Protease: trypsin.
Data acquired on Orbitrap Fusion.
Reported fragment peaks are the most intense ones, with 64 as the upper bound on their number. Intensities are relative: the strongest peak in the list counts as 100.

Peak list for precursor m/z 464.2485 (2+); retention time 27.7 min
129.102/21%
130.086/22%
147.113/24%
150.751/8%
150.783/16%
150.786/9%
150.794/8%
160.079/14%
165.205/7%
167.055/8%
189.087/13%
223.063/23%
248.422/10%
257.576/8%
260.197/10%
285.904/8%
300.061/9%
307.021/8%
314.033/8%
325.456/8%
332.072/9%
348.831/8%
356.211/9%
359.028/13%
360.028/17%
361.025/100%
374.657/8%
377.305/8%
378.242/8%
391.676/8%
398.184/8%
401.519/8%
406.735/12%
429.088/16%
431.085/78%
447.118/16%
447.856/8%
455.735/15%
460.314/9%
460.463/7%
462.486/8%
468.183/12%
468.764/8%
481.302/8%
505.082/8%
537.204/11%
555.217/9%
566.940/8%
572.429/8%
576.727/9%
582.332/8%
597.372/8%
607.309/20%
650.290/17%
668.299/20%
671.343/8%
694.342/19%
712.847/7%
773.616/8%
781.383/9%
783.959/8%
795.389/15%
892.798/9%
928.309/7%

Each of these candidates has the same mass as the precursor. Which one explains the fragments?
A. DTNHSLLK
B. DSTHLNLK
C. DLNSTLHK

Final answer: A, DTNHSLLK. Per candidate, the matched b and y ions number 10 for A, 5 for B and 3 for C.

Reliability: 99%
Fragment assignments:
ion	m/z
y1 +K	147.113
y2 +L	260.197
y4 +SL	460.314
y5 +H	597.372
y6^2 +N	356.211
y7^2 +T	406.735
b4	468.183
b5 +S	555.217
b6 +L	668.299
b7 +L	781.383
y1-H2O	129.102
y1-NH3	130.086
b5-H2O	537.204
b6-H2O	650.290
a2	189.087
p-NH3^2	455.735